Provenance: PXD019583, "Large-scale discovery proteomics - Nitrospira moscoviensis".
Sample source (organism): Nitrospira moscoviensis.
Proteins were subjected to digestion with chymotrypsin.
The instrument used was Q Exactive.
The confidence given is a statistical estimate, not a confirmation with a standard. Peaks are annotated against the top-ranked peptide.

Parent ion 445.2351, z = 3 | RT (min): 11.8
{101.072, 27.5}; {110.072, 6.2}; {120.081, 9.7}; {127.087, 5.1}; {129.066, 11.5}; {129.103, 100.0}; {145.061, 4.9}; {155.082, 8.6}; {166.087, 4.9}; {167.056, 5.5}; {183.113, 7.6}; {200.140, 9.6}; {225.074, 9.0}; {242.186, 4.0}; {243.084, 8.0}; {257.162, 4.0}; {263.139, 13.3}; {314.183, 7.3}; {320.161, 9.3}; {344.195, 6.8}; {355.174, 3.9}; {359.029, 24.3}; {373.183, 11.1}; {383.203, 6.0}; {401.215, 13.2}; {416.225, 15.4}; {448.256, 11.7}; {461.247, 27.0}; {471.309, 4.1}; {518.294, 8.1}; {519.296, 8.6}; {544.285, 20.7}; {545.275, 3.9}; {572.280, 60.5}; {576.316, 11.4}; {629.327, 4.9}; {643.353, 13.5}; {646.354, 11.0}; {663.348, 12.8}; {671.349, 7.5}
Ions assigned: y1 166.087 | y2 263.139 | y3 320.161 | y4 448.256 | y5 519.296 | y6 576.316 | y7 663.348 | b3 373.183 | b5 572.280 | b6 671.349 | b3-H2O 355.174 | a5 544.285 | a6 643.353 | internal-GAK 257.162 | internal-GAKG 314.183 | internal-SGAK 344.195 | immonium Q 101.072 | immonium F 120.081
Interpretation: RESAQVSGAKGPF, 0.99
Mods: none
Elemental formula: C57H92N18O19
Error: +3.6 ppm
Explained intensity: 45%
Backbone bonds with an ion: 9 of 12
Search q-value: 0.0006
Protein match: Putative Vitamin B12 transporter BtuB (NITMOv2_1830, A0A0K2GBC1)
Protein's organism: Nitrospira moscoviensis